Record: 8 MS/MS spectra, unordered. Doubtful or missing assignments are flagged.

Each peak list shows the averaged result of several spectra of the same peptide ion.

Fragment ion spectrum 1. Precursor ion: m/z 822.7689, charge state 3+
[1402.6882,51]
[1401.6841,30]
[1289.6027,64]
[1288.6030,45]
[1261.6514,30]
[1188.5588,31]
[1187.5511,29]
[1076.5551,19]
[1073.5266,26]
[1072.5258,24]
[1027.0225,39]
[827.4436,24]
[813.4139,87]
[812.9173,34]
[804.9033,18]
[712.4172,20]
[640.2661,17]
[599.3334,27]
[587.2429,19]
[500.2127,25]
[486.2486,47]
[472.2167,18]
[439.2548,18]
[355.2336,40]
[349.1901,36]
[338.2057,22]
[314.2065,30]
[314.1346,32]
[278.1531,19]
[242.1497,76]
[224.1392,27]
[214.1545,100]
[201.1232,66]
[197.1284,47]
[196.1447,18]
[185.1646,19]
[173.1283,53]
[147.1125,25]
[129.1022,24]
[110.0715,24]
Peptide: TVLVGNAAQTLHPIAGQGFN[+0.9840]LGMR
Conf.: tentative
Other contenders: TVLVGN[+0.9840]AAQTLHPIAGQGFNLGMR, doubtful
The doubt is over which residue is modified.
Explained peaks for the first candidate:
[1402.6882,51] "unassigned"
[1401.6841,30] "unassigned"
[1289.6027,64] "unassigned"
[1288.6030,45] "unassigned"
[1261.6514,30] "y12"
[1188.5588,31] "unassigned"
[1187.5511,29] "unassigned"
[1076.5551,19] "unassigned"
[1073.5266,26] "unassigned"
[1072.5258,24] "b22-17^2"
[1027.0225,39] "unassigned"
[827.4436,24] "b17-18^2"
[813.4139,87] "unassigned"
[812.9173,34] "unassigned"
[804.9033,18] "unassigned"
[712.4172,20] "unassigned"
[640.2661,17] "unassigned"
[599.3334,27] "unassigned"
[587.2429,19] "unassigned"
[500.2127,25] "unassigned"
[486.2486,47] "unassigned"
[472.2167,18] "unassigned"
[439.2548,18] "unassigned"
[355.2336,40] "unassigned"
[349.1901,36] "unassigned"
[338.2057,22] "unassigned"
[314.2065,30] "b3"
[314.1346,32] "unassigned"
[278.1531,19] "unassigned"
[242.1497,76] "unassigned"
[224.1392,27] "unassigned"
[214.1545,100] "unassigned"
[201.1232,66] "b2"
[197.1284,47] "unassigned"
[196.1447,18] "unassigned"
[185.1646,19] "unassigned"
[173.1283,53] "a2"
[147.1125,25] "unassigned"
[129.1022,24] "unassigned"
[110.0715,24] "H immonium"

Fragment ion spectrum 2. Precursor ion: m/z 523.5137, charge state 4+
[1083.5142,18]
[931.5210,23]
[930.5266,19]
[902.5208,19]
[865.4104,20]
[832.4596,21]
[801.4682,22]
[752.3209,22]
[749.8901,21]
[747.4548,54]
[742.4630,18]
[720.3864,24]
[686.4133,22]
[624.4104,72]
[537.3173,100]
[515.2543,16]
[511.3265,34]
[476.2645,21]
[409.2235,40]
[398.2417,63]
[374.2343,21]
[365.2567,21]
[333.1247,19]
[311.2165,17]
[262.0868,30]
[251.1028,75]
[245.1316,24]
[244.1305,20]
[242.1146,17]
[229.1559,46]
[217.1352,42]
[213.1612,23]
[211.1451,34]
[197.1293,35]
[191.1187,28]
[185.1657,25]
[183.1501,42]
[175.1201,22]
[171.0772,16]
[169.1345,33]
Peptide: TC[+57.0215]AFIDAEHALDPIYARK
Conf.: fairly confident
Cleavages seen: 5 of 17; Protein match: Protein RecA (recA, P0A7G6)
Explained peaks:
[1083.5142,18] "unassigned"
[931.5210,23] "unassigned"
[930.5266,19] "unassigned"
[902.5208,19] "unassigned"
[865.4104,20] "unassigned"
[832.4596,21] "unassigned"
[801.4682,22] "unassigned"
[752.3209,22] "unassigned"
[749.8901,21] "y13^2"
[747.4548,54] "y6"
[742.4630,18] "unassigned"
[720.3864,24] "unassigned"
[686.4133,22] "unassigned"
[624.4104,72] "unassigned"
[537.3173,100] "y4"
[515.2543,16] "unassigned"
[511.3265,34] "unassigned"
[476.2645,21] "unassigned"
[409.2235,40] "unassigned"
[398.2417,63] "unassigned"
[374.2343,21] "y6^2"
[365.2567,21] "unassigned"
[333.1247,19] "b3"
[311.2165,17] "unassigned"
[262.0868,30] "b2"
[251.1028,75] "unassigned"
[245.1316,24] "unassigned"
[244.1305,20] "unassigned"
[242.1146,17] "unassigned"
[229.1559,46] "unassigned"
[217.1352,42] "unassigned"
[213.1612,23] "unassigned"
[211.1451,34] "unassigned"
[197.1293,35] "unassigned"
[191.1187,28] "unassigned"
[185.1657,25] "unassigned"
[183.1501,42] "unassigned"
[175.1201,22] "unassigned"
[171.0772,16] "unassigned"
[169.1345,33] "unassigned"

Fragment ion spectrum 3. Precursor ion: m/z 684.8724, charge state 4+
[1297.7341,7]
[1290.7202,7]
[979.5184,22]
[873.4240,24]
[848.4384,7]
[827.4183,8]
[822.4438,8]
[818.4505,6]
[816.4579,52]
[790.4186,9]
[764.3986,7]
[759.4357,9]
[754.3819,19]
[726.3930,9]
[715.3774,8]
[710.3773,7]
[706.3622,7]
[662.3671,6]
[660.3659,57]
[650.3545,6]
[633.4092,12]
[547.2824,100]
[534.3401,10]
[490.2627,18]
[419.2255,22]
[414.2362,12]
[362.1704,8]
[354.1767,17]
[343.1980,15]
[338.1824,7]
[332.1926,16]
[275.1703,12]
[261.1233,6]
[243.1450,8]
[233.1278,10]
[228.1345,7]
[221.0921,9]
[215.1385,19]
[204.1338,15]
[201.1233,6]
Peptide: TIQALN[+0.9840]NVSLHVPAGQIYGVIGASGAGK
Conf.: tentative
Other contenders: TIQALNN[+0.9840]VSLHVPAGQIYGVIGASGAGK, tentative
The doubt is over which residue is modified.
Protein match: Methionine import ATP-binding protein MetN (metN, P30750)
Explained peaks for the first candidate:
[1297.7341,7] "unassigned"
[1290.7202,7] "unassigned"
[979.5184,22] "y11"
[873.4240,24] "unassigned"
[848.4384,7] "unassigned"
[827.4183,8] "unassigned"
[822.4438,8] "unassigned"
[818.4505,6] "unassigned"
[816.4579,52] "y10"
[790.4186,9] "unassigned"
[764.3986,7] "unassigned"
[759.4357,9] "y9"
[754.3819,19] "unassigned"
[726.3930,9] "unassigned"
[715.3774,8] "unassigned"
[710.3773,7] "unassigned"
[706.3622,7] "unassigned"
[662.3671,6] "unassigned"
[660.3659,57] "y8"
[650.3545,6] "unassigned"
[633.4092,12] "unassigned"
[547.2824,100] "y7"
[534.3401,10] "unassigned"
[490.2627,18] "y6"
[419.2255,22] "y5"
[414.2362,12] "b4"
[362.1704,8] "unassigned"
[354.1767,17] "int PAGQ"
[343.1980,15] "b3"
[338.1824,7] "int SLH"
[332.1926,16] "y4"
[275.1703,12] "y3"
[261.1233,6] "unassigned"
[243.1450,8] "unassigned"
[233.1278,10] "unassigned"
[228.1345,7] "unassigned"
[221.0921,9] "int YG"
[215.1385,19] "b2"
[204.1338,15] "y2"
[201.1233,6] "int SL"

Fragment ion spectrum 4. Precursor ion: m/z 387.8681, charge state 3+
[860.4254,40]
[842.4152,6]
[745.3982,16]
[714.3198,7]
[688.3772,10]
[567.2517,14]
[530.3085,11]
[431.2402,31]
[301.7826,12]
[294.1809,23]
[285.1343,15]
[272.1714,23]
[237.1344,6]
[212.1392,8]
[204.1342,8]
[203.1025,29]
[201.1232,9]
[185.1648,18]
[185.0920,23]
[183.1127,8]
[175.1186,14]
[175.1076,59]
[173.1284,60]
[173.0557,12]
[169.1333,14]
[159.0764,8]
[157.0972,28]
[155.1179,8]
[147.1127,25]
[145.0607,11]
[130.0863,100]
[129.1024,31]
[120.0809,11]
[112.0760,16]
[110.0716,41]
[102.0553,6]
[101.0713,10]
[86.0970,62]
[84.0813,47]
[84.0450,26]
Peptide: TTVN[+0.9840]GGTVHFK
Conf.: confident
Cleavages seen: 8 of 10; Protein match: Type-1 fimbrial protein, A chain (fimA, P04128)
Explained peaks:
[860.4254,40] "y8"
[842.4152,6] "y8-18"
[745.3982,16] "y7"
[714.3198,7] "unassigned"
[688.3772,10] "y6"
[567.2517,14] "unassigned"
[530.3085,11] "y4"
[431.2402,31] "y3"
[301.7826,12] "unassigned"
[294.1809,23] "y2"
[285.1343,15] "int HF"
[272.1714,23] "unassigned"
[237.1344,6] "int VH"
[212.1392,8] "unassigned"
[204.1342,8] "unassigned"
[203.1025,29] "b2"
[201.1232,9] "int TV"
[185.1648,18] "unassigned"
[185.0920,23] "b2-18"
[183.1127,8] "int TV-18"
[175.1186,14] "unassigned"
[175.1076,59] "a2"
[173.1284,60] "int TV-28"
[173.0557,12] "int N[+0.9840]G"
[169.1333,14] "unassigned"
[159.0764,8] "int GT"
[157.0972,28] "unassigned"
[155.1179,8] "unassigned"
[147.1127,25] "y1"
[145.0607,11] "int N[+0.9840]G-28"
[130.0863,100] "y1-17"
[129.1024,31] "y1-18"
[120.0809,11] "F immonium"
[112.0760,16] "unassigned"
[110.0716,41] "H immonium"
[102.0553,6] "unassigned"
[101.0713,10] "unassigned"
[86.0970,62] "unassigned"
[84.0813,47] "K-17 immonium"
[84.0450,26] "unassigned"

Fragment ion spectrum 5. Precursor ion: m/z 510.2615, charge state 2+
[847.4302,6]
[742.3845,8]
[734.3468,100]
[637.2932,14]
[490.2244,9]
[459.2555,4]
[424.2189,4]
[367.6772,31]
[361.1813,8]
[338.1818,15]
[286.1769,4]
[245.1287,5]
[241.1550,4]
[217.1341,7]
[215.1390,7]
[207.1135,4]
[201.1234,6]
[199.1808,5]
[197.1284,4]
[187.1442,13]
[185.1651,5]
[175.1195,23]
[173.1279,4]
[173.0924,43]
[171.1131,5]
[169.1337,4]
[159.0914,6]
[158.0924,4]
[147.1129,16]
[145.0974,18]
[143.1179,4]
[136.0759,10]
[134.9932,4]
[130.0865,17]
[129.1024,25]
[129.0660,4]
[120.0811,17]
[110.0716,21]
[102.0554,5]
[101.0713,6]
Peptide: TAIPFEGER
Conf.: confident
Cleavages seen: 6 of 8
Explained peaks:
[847.4302,6] "y7"
[742.3845,8] "unassigned"
[734.3468,100] "y6"
[637.2932,14] "y5"
[490.2244,9] "y4"
[459.2555,4] "unassigned"
[424.2189,4] "y7^2"
[367.6772,31] "y6^2"
[361.1813,8] "y3"
[338.1818,15] "unassigned"
[286.1769,4] "b3"
[245.1287,5] "int PF"
[241.1550,4] "unassigned"
[217.1341,7] "int PF-28"
[215.1390,7] "unassigned"
[207.1135,4] "unassigned"
[201.1234,6] "unassigned"
[199.1808,5] "unassigned"
[197.1284,4] "unassigned"
[187.1442,13] "unassigned"
[185.1651,5] "unassigned"
[175.1195,23] "y1"
[173.1279,4] "unassigned"
[173.0924,43] "b2"
[171.1131,5] "unassigned"
[169.1337,4] "unassigned"
[159.0914,6] "unassigned"
[158.0924,4] "y1-17"
[147.1129,16] "unassigned"
[145.0974,18] "a2"
[143.1179,4] "unassigned"
[136.0759,10] "unassigned"
[134.9932,4] "unassigned"
[130.0865,17] "unassigned"
[129.1024,25] "unassigned"
[129.0660,4] "unassigned"
[120.0811,17] "F immonium"
[110.0716,21] "unassigned"
[102.0554,5] "E immonium"
[101.0713,6] "unassigned"

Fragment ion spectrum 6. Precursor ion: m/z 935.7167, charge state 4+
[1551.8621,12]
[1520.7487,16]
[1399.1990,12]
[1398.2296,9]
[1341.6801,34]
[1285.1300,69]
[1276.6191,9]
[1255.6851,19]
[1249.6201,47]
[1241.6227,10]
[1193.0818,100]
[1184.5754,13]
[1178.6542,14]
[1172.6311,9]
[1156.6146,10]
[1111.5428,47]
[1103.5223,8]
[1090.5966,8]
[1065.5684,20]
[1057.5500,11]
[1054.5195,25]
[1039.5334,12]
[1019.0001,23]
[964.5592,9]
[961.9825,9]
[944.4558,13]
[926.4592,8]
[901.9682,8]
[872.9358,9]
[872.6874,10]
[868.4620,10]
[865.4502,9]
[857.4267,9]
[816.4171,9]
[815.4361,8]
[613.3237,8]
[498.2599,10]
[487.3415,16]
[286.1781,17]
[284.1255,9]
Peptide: TLATELADELLAIYN[+0.9840]ANYQSEYRVEHEDIAKR
Conf.: fairly confident
Cleavages seen: 12 of 31; Protein match: Aminopeptidase N (pepN, P04825)
Explained peaks:
[1551.8621,12] "unassigned"
[1520.7487,16] "y25^2"
[1399.1990,12] "unassigned"
[1398.2296,9] "unassigned"
[1341.6801,34] "unassigned"
[1285.1300,69] "unassigned"
[1276.6191,9] "y21-18^2"
[1255.6851,19] "unassigned"
[1249.6201,47] "unassigned"
[1241.6227,10] "unassigned"
[1193.0818,100] "unassigned"
[1184.5754,13] "y19-18^2"
[1178.6542,14] "unassigned"
[1172.6311,9] "unassigned"
[1156.6146,10] "unassigned"
[1111.5428,47] "unassigned"
[1103.5223,8] "y18-17^2"
[1090.5966,8] "unassigned"
[1065.5684,20] "unassigned"
[1057.5500,11] "b10"
[1054.5195,25] "y17^2"
[1039.5334,12] "b10-18"
[1019.0001,23] "y16^2"
[964.5592,9] "unassigned"
[961.9825,9] "y15^2"
[944.4558,13] "b9"
[926.4592,8] "b9-18"
[901.9682,8] "unassigned"
[872.9358,9] "unassigned"
[872.6874,10] "unassigned"
[868.4620,10] "y7"
[865.4502,9] "unassigned"
[857.4267,9] "y21^3"
[816.4171,9] "y13^2"
[815.4361,8] "b8"
[613.3237,8] "unassigned"
[498.2599,10] "b5-18"
[487.3415,16] "y4"
[286.1781,17] "b3"
[284.1255,9] "unassigned"

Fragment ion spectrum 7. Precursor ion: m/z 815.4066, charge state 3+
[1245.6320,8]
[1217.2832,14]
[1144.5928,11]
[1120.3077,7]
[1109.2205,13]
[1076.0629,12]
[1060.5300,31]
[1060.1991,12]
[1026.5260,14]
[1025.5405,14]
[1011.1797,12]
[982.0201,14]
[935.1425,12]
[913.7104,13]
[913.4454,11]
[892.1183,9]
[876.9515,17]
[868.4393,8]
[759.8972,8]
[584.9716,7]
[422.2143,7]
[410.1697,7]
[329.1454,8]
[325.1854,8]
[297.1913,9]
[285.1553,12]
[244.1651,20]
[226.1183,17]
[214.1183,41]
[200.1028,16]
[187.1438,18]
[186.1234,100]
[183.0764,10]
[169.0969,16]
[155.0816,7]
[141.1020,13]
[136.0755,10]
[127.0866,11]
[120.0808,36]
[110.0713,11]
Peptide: TISYNLPVYN[+0.9840]AFGM[+15.9949]IEQEIPK
Conf.: tentative
Other contenders: TISYN[+0.9840]LPVYNAFGM[+15.9949]IEQEIPK, doubtful
The doubt is over which residue is modified.
Explained peaks for the first candidate:
[1245.6320,8] "unassigned"
[1217.2832,14] "unassigned"
[1144.5928,11] "unassigned"
[1120.3077,7] "unassigned"
[1109.2205,13] "unassigned"
[1076.0629,12] "unassigned"
[1060.5300,31] "y9"
[1060.1991,12] "unassigned"
[1026.5260,14] "unassigned"
[1025.5405,14] "unassigned"
[1011.1797,12] "unassigned"
[982.0201,14] "unassigned"
[935.1425,12] "unassigned"
[913.7104,13] "unassigned"
[913.4454,11] "unassigned"
[892.1183,9] "unassigned"
[876.9515,17] "y15^2"
[868.4393,8] "y15-17^2"
[759.8972,8] "unassigned"
[584.9716,7] "unassigned"
[422.2143,7] "unassigned"
[410.1697,7] "unassigned"
[329.1454,8] "unassigned"
[325.1854,8] "int NLP"
[297.1913,9] "unassigned"
[285.1553,12] "unassigned"
[244.1651,20] "y2"
[226.1183,17] "unassigned"
[214.1183,41] "unassigned"
[200.1028,16] "unassigned"
[187.1438,18] "a2"
[186.1234,100] "unassigned"
[183.0764,10] "unassigned"
[169.0969,16] "unassigned"
[155.0816,7] "unassigned"
[141.1020,13] "unassigned"
[136.0755,10] "Y immonium"
[127.0866,11] "unassigned"
[120.0808,36] "F immonium"
[110.0713,11] "unassigned"

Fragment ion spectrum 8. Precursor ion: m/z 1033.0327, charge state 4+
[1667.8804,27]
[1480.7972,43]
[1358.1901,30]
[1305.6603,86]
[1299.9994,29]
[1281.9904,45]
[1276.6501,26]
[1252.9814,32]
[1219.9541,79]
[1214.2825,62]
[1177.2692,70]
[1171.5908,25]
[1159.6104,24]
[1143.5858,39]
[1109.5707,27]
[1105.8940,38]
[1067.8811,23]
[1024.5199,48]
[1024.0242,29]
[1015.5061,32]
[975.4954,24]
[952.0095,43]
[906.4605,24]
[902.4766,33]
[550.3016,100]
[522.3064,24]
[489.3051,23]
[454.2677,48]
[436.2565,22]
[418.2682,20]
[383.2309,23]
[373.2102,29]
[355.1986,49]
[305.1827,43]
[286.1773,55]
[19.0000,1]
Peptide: TLASVQTLDESRLPEGDVTVDVHWSSLNYKDALAITGK
Conf.: fairly confident
Cleavages seen: 15 of 37; Protein match: Probable acrylyl-CoA reductase AcuI (acuI, P26646)
Explained peaks:
[1667.8804,27] "unassigned"
[1480.7972,43] "y14"
[1358.1901,30] "y25^2"
[1305.6603,86] "y36^3"
[1299.9994,29] "unassigned"
[1281.9904,45] "y35^3"
[1276.6501,26] "unassigned"
[1252.9814,32] "y34^3"
[1219.9541,79] "y33^3"
[1214.2825,62] "b33^3"
[1177.2692,70] "y32^3"
[1171.5908,25] "unassigned"
[1159.6104,24] "unassigned"
[1143.5858,39] "y31^3"
[1109.5707,27] "unassigned"
[1105.8940,38] "y30^3"
[1067.8811,23] "unassigned"
[1024.5199,48] "unassigned"
[1024.0242,29] "unassigned"
[1015.5061,32] "unassigned"
[975.4954,24] "unassigned"
[952.0095,43] "y17^2"
[906.4605,24] "unassigned"
[902.4766,33] "y16^2"
[550.3016,100] "unassigned"
[522.3064,24] "unassigned"
[489.3051,23] "y5"
[454.2677,48] "b5-18"
[436.2565,22] "y12^3"
[418.2682,20] "y4"
[383.2309,23] "unassigned"
[373.2102,29] "b4"
[355.1986,49] "b4-18"
[305.1827,43] "y3"
[286.1773,55] "b3"
[19.0000,1] "unassigned"

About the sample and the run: The sample is from Escherichia coli. Fragmentation used: HCD.